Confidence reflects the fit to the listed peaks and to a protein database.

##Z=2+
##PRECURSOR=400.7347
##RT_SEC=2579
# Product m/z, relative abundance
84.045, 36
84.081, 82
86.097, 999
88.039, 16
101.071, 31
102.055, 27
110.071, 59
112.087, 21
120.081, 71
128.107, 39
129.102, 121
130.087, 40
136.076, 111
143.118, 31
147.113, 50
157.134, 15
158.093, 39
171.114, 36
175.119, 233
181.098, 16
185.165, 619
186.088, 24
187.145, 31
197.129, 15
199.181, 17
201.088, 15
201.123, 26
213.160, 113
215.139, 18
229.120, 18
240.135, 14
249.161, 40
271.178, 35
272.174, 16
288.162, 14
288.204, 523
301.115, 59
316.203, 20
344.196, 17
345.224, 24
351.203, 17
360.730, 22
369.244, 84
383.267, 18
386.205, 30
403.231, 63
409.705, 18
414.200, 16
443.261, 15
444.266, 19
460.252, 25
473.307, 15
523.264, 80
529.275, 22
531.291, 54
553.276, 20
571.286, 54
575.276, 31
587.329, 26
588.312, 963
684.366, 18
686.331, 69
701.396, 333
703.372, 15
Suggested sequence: VLGQDLR (0.99)
Modifications: none; Monoisotopic mass: 799.4552 Da; Precursor error: -0.4 ppm; Explained intensity: 77%; Order not shown by the fragments: none
Annotation:
84.045: imm. Q-17
86.097: imm. L/I
88.039: imm. D
101.071: imm. Q
112.087: imm. R-17
143.118: internal LG-28
158.093: y1-17
171.114: internal LG
175.119: y1
185.165: a2
186.088: internal GQ
201.123: internal DL-28
213.160: b2
229.120: internal DL
271.178: y2-17
288.204: y2
301.115: internal GQD
351.203: y6(2+)
386.205: y3-17
403.231: y3
414.200: internal LGQD
531.291: y4
571.286: y5-17
588.312: y5
684.366: y6-17
701.396: y6

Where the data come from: The sample was sourced from Bombyx mori. Proteolysis: trypsin. Instrument: Orbitrap Exploris 480; fragmentation: HCD.